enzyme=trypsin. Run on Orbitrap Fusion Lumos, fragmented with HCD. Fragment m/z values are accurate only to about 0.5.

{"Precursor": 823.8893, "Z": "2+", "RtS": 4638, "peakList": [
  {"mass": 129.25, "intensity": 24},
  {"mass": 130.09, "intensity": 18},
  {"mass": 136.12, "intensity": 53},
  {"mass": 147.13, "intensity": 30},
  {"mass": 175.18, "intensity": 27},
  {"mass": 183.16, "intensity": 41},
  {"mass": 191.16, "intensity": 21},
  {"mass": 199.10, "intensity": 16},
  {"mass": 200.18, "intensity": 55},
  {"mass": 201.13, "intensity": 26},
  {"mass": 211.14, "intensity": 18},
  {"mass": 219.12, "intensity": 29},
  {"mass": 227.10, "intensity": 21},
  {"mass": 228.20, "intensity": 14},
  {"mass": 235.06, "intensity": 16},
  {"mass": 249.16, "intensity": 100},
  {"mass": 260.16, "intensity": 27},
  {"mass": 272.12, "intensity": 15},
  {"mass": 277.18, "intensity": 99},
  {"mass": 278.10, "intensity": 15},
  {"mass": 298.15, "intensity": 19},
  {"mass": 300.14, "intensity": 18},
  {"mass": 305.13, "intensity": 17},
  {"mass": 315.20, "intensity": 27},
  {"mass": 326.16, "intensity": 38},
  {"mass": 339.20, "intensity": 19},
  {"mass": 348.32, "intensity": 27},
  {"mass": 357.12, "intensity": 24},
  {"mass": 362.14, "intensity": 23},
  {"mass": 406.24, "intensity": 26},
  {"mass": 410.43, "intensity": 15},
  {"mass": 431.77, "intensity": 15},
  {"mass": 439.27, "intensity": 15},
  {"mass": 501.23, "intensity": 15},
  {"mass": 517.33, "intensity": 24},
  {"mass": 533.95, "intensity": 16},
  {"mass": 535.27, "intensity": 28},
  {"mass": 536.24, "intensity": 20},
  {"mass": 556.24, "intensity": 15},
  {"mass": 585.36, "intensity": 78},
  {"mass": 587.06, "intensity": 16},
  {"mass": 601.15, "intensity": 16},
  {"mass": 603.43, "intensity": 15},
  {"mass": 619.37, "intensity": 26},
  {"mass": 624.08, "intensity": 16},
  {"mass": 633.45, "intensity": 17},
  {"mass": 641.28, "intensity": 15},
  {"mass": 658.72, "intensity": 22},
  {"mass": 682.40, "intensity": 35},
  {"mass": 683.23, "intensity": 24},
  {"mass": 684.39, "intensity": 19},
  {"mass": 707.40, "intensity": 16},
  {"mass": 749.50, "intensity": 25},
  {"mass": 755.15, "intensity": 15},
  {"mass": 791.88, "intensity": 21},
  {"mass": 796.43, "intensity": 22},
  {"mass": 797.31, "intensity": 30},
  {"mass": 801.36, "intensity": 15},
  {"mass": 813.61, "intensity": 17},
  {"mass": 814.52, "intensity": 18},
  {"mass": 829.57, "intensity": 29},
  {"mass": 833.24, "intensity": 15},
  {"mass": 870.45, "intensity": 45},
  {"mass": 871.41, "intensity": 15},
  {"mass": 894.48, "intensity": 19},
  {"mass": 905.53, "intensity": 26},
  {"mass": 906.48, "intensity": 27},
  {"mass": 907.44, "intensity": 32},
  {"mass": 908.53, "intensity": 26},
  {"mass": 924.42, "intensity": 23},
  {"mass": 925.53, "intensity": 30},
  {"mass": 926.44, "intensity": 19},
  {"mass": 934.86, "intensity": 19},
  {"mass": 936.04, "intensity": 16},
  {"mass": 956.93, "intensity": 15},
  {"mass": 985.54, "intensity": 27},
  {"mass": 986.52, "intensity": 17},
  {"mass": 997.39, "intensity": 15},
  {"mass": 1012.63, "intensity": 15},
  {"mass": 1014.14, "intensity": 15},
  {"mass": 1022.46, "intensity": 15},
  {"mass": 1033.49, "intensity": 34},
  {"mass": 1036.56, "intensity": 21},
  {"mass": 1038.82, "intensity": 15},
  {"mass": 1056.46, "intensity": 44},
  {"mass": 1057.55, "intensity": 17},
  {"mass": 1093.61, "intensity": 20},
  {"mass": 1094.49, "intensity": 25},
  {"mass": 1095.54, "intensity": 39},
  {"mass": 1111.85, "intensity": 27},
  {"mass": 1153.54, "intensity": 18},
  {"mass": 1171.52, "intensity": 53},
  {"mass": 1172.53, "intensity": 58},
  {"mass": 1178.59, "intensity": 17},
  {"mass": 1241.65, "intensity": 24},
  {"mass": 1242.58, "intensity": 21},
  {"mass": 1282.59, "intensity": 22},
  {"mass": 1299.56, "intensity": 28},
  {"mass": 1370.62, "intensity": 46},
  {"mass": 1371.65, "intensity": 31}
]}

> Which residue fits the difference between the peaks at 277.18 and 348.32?
A gap of 71.14 fits alanine (A), residue mass 71.04.

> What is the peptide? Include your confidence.
LYAQDADGC(nem)PIDIK
Probability correct: 99%
Also possible: none found

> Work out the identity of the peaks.
immonium Y 136.12, y1+ 147.13, a2+ 249.16, y2+ 260.16, b2+ 277.18, b3+ 348.32, y5+ 585.36, y6-NH3+ 796.43, y7+ 870.45, y7+ 13C 871.41, y8+ 985.54, y8+ 13C 986.52, y9+ 1056.46, y9+ 13C 1057.55, y10-H2O+ 1153.54, y10+ 1171.52, y11-NH3+ 1282.59, y11+ 1299.56, y12+ 1370.62, y12+ 13C 1371.65

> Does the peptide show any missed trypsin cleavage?
The peptide contains none.

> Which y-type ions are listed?
y1, y2, y5, y7, y8, y9, y10, y11 and y12.